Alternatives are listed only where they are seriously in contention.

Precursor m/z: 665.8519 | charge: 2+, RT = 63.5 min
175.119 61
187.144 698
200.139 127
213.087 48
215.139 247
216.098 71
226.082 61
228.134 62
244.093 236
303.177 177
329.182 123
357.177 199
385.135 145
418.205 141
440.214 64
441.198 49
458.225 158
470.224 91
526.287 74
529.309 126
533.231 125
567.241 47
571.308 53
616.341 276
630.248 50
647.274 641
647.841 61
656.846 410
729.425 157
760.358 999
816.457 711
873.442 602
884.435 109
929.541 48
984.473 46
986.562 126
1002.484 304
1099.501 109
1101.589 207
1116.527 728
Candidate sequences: {"QTDGISLSGPSIR": 0.99}
Elemental formula: C55H95N17O21
Monoisotopic mass: 1329.6888 Da
Backbone bonds with an ion: 8 of 12
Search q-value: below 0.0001
Order not fixed by the main ion series: Q1-T2, G9-I12
Interpreted peaks: {"175.119": "y(1)", "529.309": "y(5)", "616.341": "y(6)", "729.425": "y(7)", "816.457": "y(8)", "929.541": "y(9)", "986.562": "y(10)", "1101.589": "y(11)", "213.087": "b(2)-NH3", "385.135": "b(4)-NH3", "656.846": "precursor-H2O++"}
Looks chimeric with: TLNELLNDDAGR (2+, m/z 665.83): b(2) 215.139, y(3) 303.177, b(3) 329.182, y(4) 418.205, b(4) 458.225, y(5) 533.231, b(5) 571.308, y(6) 647.274, y(7) 760.358, y(8) 873.442, y(9) 1002.484, y(10) 1116.527

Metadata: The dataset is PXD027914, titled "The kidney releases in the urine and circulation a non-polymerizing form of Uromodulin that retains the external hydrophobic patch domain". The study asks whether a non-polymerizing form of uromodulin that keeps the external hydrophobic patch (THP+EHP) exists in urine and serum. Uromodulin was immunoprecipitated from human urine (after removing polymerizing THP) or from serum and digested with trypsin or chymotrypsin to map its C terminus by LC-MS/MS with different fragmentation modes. Conditions of this sample: organism: Homo sapiens; method: Orbitrap Fusion Lumos, trypsin digest, EThcD. Digested with trypsin. Precursor fragmentation: HCD.